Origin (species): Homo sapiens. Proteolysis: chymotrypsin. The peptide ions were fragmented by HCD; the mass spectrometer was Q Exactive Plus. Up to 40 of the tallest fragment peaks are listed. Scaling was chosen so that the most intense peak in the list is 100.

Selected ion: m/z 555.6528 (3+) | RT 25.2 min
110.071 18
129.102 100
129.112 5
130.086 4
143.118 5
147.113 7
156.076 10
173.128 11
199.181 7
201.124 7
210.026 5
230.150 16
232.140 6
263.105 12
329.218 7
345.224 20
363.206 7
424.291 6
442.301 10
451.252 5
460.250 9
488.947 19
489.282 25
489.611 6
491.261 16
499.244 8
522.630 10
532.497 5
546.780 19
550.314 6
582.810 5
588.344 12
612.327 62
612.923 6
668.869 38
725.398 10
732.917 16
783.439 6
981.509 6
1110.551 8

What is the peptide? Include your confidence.
VTKIIEGGAAHKDGRL
Confidence in the match: 99%

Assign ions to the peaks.
ion	m/z
y12++	612.327
y13++	668.869
y14+++ isotope	489.282
y3+	345.224
y11-H2O++	546.780
y14+++	488.947
imm H	110.071
y10++	491.261
y14++	732.917
internal-TK	230.150
y5+	588.344
a2+	173.128
b4+	442.301
y15+++	522.630
y6+	725.398
y4+	460.250
b2+	201.124
y6++	363.206
b3+	329.218
b4-H2O+	424.291
y15++	783.439
imm R	129.112